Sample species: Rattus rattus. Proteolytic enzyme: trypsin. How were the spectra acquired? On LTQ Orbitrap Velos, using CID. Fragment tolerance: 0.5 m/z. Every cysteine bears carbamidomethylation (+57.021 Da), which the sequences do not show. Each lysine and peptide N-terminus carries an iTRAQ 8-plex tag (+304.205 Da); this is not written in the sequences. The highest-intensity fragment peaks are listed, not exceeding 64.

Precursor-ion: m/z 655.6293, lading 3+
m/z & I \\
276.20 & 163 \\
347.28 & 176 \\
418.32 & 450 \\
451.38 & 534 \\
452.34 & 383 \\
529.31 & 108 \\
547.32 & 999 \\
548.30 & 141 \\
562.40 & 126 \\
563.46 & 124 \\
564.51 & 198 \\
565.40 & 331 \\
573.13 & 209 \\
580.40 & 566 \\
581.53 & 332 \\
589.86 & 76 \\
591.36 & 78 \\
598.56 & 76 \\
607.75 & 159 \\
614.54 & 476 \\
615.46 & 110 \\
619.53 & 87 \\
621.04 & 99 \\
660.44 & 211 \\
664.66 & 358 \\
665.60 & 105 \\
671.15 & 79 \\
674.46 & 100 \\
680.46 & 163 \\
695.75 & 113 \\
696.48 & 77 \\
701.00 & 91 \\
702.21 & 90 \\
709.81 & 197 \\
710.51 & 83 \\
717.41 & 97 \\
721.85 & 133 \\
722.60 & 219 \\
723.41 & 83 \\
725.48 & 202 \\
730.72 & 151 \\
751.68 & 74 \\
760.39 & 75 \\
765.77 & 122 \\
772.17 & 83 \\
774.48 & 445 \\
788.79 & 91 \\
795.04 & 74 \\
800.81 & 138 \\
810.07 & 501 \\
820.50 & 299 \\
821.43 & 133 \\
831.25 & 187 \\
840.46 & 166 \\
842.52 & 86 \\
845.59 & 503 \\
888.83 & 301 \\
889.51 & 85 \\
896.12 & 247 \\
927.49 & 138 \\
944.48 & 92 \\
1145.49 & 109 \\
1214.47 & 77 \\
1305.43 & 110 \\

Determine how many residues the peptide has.
Residue count: 13.

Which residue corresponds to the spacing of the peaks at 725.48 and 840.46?
The distance between the peaks is 114.98, which fits the residue mass of aspartate (D), 115.03.

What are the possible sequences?
M[+15.9949]LCDSW[+31.9898]CIEAATR
P(correct): 90%

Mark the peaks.
276.20 = y(2), 347.28 = y(3), 418.32 = y(4), 529.31 = y(5)-H2O, 547.32 = y(5), 548.30 = y(5) M+1, 564.51 = b(6)-H2O++, 565.40 = b(2), 621.04 = y(10)++, 660.44 = y(6), 701.00 = y(11)++ or b(8)-H2O++, 709.81 = b(8)++, 725.48 = b(3), 774.48 = b(9)++, 810.07 = b(10)++, 820.50 = y(7), 821.43 = y(7) M+1, 840.46 = b(4), 845.59 = b(11)++, 896.12 = b(12)++, 927.49 = b(5), 1145.49 = b(6)

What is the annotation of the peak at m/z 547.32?
The signal at m/z 547.32 corresponds to y(5), namely the last 5 residues (EAATR), charge 1+.

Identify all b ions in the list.
b2, b3, b4, b5, b6, b8, b9, b10, b11 and b12.

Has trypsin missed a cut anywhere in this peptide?
None.